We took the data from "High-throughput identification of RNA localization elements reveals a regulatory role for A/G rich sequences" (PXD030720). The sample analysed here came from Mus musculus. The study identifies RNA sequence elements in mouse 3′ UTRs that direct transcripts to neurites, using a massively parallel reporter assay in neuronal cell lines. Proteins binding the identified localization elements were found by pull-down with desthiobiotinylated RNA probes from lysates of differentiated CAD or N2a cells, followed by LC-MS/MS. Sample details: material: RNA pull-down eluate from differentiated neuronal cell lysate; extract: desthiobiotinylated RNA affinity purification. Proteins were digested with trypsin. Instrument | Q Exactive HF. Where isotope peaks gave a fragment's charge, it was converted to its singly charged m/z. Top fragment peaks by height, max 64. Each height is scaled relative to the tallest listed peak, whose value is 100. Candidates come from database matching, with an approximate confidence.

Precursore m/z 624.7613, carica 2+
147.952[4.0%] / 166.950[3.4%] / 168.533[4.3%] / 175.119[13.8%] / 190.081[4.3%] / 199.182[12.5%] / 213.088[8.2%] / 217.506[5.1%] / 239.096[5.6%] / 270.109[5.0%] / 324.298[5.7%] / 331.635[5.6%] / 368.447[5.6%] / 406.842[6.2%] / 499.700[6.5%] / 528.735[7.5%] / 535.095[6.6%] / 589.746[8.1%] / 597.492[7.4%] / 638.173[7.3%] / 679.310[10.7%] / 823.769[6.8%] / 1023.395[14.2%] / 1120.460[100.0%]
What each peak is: 175.12 -> y(1); 679.31 -> y(5); 1023.40 -> y(8); 1120.46 -> y(9); 213.09 -> PD internal; 270.11 -> GPD internal
Assignment: AGPDDNEEVM[Oxidation]R, probable
Modified residues: oxidation on M10 | Mass error: -0.6 ppm | Intensity explained: 57% | Bond coverage: 4 of 10 | Protein match: General transcription factor IIE subunit 1 (Gtf2e1, Q9D0D5) | Position in protein: 313-323 | Measured neutral mass: 1247.508 Da | Stretches of unproven order: A1-G2, D4-N6, E7-M10